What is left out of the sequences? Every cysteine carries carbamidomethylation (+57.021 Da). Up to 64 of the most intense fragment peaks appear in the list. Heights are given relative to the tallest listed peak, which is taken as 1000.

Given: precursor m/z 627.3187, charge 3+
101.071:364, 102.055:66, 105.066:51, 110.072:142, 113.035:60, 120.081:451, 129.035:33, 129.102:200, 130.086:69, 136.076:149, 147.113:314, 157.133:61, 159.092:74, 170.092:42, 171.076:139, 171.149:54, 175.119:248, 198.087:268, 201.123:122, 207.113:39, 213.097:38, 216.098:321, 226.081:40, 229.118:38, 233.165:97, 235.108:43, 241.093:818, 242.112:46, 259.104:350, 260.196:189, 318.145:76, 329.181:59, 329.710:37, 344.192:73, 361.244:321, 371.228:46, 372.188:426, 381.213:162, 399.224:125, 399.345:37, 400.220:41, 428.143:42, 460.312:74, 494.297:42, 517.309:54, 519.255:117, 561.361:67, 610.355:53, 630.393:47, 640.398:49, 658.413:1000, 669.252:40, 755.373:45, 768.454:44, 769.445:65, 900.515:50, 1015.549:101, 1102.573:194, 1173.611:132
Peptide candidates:
- [Carbamyl]-SQIFSTASDNQPTVTIK, probability 90%
Modifications: carbamylation on the N-terminus
Molecular formula: C80H130N22O30
Theoretical neutral mass: 1878.9323 Da
Precursor error: +1.0 ppm
Intensity explained: 68%
Cleavages seen: 13 of 16
Protein: Endoplasmic reticulum chaperone BiP (Hspa5, P20029)
Location: 449-465
Species: Mus musculus
Order not shown by the fragments: S1-Q2, S5-T6, N10-Q11
Peak assignments: y1 = 147.113, y2 = 260.196, y3 = 361.244, y4 = 460.312, y5 = 561.361, y6 = 658.413, y6++ = 329.710, y8 = 900.515, y9 = 1015.549, y10 = 1102.573, y11 = 1173.611, b2 = 259.104, b3 = 372.188, b4 = 519.255, y1-H2O = 129.102, y1-NH3 = 130.086, y6-H2O = 640.398, y7-H2O = 768.454, y7-NH3 = 769.445, b2-H2O = 241.093, a3 = 344.192, int. TV = 201.123, int. FS-CO = 207.113, int. FS = 235.108, int. PTVT = 399.224, imm(Q) = 101.071, imm(F) = 120.081

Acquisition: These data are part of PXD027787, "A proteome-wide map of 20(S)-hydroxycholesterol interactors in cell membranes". The specimen is from Mus musculus. Cleavage enzyme: trypsin. Fragmentation = HCD.